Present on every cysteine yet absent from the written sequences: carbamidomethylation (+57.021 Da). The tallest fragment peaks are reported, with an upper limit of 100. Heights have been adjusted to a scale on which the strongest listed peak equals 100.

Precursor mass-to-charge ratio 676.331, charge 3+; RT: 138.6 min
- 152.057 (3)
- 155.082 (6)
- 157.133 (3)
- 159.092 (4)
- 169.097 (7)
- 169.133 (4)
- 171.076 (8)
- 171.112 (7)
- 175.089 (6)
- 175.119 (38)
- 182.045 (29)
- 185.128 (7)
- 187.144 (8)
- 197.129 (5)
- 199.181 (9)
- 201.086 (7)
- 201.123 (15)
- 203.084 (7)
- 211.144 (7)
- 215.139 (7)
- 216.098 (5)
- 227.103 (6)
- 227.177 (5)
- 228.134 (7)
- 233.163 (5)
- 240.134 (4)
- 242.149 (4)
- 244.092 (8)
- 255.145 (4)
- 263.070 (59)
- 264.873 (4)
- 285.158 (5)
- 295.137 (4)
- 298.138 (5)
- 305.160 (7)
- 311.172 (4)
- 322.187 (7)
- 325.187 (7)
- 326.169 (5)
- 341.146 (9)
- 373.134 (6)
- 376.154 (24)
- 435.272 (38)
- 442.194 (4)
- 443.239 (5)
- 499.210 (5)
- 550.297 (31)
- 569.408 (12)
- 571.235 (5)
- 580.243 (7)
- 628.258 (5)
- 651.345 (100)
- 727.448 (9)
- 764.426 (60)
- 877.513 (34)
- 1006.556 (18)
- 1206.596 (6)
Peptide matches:
  DM[Oxidation]LFGPTNEELITDIFR 99%
Calculated mass: 2025.9717 Da
Intensity explained: 68%
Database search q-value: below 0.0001
From protein: Proline--tRNA ligase (proS, Q5LUD3)
Organism: Ruegeria pomeroyi
Precursor neutral mass: 2025.971 Da
Marked peaks:
internal GP 155.082
y1 175.119
internal IT-CO 187.144
internal IT-H2O 197.129
internal LI-CO 199.181
internal IT 215.139
internal TN 216.098
internal LI 227.177
internal NE 244.092
b2 263.070
y2-NH3 305.160
y2 322.187
internal NEE 373.134
b3 376.154
y3 435.272
internal PTNE 442.194
y4 550.297
internal PTNEE 571.235
b5 580.243
y5 651.345
y6 764.426
y7 877.513
y8 1006.556

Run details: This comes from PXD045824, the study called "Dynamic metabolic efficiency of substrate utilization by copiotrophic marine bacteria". The study covers Alteromonas macleodii and Ruegeria pomeroyi DSS-3. Sample conditions: strain: DSS-3; material: cells; medium: acetate. The proteins were cleaved with trypsin. Instrument used: Orbitrap Fusion.